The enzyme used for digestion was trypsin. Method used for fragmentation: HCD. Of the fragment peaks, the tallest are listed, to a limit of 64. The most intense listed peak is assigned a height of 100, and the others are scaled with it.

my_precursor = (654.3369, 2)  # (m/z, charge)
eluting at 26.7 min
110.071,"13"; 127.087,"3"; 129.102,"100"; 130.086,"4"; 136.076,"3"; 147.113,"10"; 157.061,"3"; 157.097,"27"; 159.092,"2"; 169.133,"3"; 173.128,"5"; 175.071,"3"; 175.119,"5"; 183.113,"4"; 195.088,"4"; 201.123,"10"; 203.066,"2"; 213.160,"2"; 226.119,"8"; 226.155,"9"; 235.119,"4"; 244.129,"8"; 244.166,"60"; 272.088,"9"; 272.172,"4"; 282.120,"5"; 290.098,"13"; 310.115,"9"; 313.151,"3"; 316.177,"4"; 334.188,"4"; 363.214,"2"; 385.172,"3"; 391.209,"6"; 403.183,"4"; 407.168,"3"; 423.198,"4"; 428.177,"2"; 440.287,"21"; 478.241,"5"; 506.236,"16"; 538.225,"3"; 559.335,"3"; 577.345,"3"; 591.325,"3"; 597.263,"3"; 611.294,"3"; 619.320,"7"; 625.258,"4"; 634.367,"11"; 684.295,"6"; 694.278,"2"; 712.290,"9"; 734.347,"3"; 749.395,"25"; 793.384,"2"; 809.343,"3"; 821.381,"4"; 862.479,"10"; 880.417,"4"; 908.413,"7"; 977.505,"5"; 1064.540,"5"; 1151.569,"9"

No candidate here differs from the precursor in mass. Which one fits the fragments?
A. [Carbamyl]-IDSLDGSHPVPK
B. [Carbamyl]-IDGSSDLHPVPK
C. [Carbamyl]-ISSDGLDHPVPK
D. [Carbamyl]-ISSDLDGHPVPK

The answer is D. Counting the matched b and y ions gives 6 for A, 6 for B, 10 for C and 12 for D.

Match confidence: 99%
Peak labels:
ion	m/z
y1+	147.113
y2+	244.166
y4+	440.287
y5+	577.345
y6+	634.367
y7+	749.395
y8+	862.479
y9+	977.505
y10+	1064.540
y11+	1151.569
b1+	157.097
b2+	244.129
y1-NH3+	130.086
y2-H2O+	226.155
b2-H2O+	226.119
b3-H2O+	313.151
b4-H2O+	428.177
a1+	129.102
internal-SS-H2O	157.061
internal-SS	175.071
internal-GH	195.088
internal-SD	203.066
internal-HP	235.119
internal-SSD-H2O	272.088
internal-SSD	290.098
internal-DGH	310.115
internal-HPV	334.188
internal-GHPV	391.209
internal-SSDL	403.183
internal-DGHP	407.168
internal-LDGH	423.198
immonium H	110.071